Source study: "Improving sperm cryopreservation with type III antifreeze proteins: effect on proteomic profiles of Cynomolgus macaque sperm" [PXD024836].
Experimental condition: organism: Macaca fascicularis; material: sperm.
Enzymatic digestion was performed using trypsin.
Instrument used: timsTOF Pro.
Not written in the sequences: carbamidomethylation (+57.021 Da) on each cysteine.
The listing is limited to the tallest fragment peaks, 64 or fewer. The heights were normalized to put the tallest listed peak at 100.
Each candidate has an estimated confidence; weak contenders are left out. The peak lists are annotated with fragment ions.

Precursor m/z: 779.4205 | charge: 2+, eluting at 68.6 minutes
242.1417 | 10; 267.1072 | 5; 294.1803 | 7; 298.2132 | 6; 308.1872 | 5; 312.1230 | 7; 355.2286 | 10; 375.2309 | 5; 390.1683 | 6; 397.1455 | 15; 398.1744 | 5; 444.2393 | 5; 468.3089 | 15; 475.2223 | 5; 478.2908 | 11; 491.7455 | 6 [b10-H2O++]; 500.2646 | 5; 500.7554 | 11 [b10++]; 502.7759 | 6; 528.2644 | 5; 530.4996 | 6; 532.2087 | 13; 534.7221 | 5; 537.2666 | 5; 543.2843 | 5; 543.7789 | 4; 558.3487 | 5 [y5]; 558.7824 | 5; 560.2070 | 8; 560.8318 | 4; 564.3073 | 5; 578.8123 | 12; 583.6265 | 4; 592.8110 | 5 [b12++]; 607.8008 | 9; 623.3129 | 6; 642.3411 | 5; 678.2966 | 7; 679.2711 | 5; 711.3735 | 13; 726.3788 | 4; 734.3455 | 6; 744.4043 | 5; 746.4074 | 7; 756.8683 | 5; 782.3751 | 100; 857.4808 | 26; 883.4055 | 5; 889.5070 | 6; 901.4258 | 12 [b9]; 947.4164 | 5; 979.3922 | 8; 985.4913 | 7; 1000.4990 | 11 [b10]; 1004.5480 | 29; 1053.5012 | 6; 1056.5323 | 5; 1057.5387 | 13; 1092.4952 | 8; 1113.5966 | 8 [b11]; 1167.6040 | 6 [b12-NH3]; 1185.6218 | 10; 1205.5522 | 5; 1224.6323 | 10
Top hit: KPPTFGDASVIALEL, possible
Precursor neutral mass: 1556.826 Da